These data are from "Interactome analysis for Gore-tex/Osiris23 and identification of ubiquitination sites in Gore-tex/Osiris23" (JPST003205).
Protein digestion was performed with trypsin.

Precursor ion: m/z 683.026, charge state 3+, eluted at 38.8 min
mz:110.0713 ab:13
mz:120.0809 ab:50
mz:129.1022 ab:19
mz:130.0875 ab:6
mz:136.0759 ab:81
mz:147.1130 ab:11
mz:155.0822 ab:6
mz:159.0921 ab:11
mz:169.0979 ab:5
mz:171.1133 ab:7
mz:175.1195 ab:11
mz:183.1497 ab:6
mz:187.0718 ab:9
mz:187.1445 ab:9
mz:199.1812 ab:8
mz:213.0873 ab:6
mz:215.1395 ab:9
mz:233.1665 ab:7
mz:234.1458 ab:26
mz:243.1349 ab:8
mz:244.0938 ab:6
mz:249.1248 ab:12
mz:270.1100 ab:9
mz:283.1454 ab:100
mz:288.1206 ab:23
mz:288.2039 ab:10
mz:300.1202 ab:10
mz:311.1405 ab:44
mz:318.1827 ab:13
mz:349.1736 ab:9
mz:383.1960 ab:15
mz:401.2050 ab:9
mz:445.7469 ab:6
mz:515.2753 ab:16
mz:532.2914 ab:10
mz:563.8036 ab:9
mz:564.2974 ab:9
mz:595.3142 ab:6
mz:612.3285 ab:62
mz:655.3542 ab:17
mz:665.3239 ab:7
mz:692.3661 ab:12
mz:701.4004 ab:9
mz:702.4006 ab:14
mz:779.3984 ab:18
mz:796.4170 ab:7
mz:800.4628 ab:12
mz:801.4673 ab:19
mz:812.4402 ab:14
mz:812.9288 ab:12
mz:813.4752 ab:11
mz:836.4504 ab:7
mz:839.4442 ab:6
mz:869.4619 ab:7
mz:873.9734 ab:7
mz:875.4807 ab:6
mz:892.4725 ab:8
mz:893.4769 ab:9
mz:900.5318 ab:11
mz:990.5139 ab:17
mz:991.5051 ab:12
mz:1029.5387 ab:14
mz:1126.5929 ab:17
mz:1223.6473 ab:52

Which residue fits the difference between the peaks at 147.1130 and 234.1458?
The residue matching the gap of 87.0328 is serine (S), residue mass 87.0320.

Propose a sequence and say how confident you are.
YFIGETLPPHLSPFVDSK
Conf.: very high, 99%

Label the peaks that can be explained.
m/z 110.0713: Imm-H
m/z 120.0809: Imm-F
m/z 129.1022: y1-H2O
m/z 130.0875: y1-NH3
m/z 136.0759: Imm-Y
m/z 147.1130: y1
m/z 171.1133: internal IG
m/z 187.0718: internal GE
m/z 187.1445: internal TL-CO
m/z 215.1395: internal TL
m/z 234.1458: y2
m/z 270.1100: internal GET-H2O
m/z 283.1454: a2
m/z 288.1206: internal GET
m/z 311.1405: b2
m/z 318.1827: internal FIG
m/z 349.1736: y3
m/z 401.2050: internal IGET
m/z 515.2753: y9²⁺
m/z 532.2914: internal PPHLS
m/z 563.8036: y10²⁺
m/z 595.3142: y5
m/z 612.3285: y11²⁺
m/z 692.3661: y6
m/z 779.3984: y7
m/z 892.4725: y8
m/z 893.4769: y8 iso1
m/z 1029.5387: y9
m/z 1126.5929: y10
m/z 1223.6473: y11

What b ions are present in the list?
b2.

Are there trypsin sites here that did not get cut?
It has none.